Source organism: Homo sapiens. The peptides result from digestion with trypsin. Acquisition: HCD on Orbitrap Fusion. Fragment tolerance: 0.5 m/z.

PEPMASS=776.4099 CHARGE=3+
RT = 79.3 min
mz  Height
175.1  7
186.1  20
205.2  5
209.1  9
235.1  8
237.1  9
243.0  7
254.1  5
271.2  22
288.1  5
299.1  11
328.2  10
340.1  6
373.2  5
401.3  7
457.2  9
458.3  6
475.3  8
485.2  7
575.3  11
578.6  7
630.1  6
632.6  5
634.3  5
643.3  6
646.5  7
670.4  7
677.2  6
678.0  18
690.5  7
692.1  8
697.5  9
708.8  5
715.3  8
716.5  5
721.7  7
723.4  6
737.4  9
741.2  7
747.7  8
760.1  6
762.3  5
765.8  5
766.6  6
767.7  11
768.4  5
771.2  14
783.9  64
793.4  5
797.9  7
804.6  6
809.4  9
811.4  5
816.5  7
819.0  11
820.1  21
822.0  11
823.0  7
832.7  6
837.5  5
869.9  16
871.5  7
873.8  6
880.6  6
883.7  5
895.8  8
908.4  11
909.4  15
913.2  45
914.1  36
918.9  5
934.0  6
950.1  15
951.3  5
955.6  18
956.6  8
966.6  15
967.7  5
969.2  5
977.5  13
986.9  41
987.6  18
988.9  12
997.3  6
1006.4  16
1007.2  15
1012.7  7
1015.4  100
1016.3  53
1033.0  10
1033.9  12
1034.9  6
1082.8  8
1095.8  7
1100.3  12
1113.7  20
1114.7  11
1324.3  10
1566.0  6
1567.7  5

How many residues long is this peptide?
Number of residues: 22.

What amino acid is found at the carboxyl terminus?
K, that is, lysine.

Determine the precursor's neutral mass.
2326.208 Da, obtained as 3 × (m/z − 1.00728).

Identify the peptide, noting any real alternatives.
GAGLGFSTAPNKIFYIDRNASK
Confidence: near certain

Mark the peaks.
575.3 y5, 690.5 y6, 966.6 y8, 1113.7 y9, 678.0 y11++, 1566.0 y13, 783.9 y13++, 819.0 y14++, 869.9 y15++, 913.2 y16++, 986.9 y17++, 1015.4 y18++, 1100.3 y20++, 186.1 b3, 299.1 b4, 762.3 b9, 401.3 y4-H2O, 271.2 a4, 328.2 a5, 475.3 a6, 967.7 y8 isotope, 1114.7 y9 isotope

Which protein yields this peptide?
Lysine-rich nucleolar protein 1 (KNOP1, Q1ED39), residues 431 to 452.

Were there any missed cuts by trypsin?
Missed cleavage count: 2; located after K12 and R18.

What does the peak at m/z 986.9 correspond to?
m/z 986.9: y17++, the last 17 residues (FSTAPNKIFYIDRNASK), charge 2+.